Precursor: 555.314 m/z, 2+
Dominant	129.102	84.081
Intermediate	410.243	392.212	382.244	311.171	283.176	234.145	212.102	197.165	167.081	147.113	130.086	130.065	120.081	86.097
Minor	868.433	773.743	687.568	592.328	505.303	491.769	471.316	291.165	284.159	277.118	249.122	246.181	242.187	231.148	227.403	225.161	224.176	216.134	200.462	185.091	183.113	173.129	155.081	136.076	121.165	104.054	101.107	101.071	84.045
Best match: KIFESLTGSK (99%)
PTMs: none; Chemical formula: C50H84N12O16; Monoisotopic mass: 1108.6128 Da; Backbone bonds with an ion: 7 of 9; Observed mass: 1108.613 Da; Residues the ladder does not order: K1-I2, F3-E4
Ion assignments: 147.113 = y1, 234.145 = y2, 291.165 = y3, 392.212 = y4, 505.303 = y5, 592.328 = y6, 868.433 = y8, 242.187 = b2, 129.102 = y1-H2O, 130.086 = y1-NH3, 216.134 = y2-H2O, 224.176 = b2-H2O, 225.161 = b2-NH3, 101.107 = a1, 84.045 = E-H2O immonium, 84.081 = K-NH3 immonium, 86.097 = L/I immonium, 120.081 = F immonium

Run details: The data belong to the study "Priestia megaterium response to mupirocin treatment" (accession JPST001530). Taxonomy: Priestia megaterium NBRC 15308 = ATCC 14581. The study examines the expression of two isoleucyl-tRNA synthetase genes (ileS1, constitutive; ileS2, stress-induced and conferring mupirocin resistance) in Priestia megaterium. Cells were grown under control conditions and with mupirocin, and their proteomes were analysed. Proteomic analysis of Priestia megaterium cells on a Q Exactive mass spectrometer. Conditions of this sample: strain: NBRC 15308 (ATCC 14581). Protease for the digest: trypsin. Spectra from Q Exactive.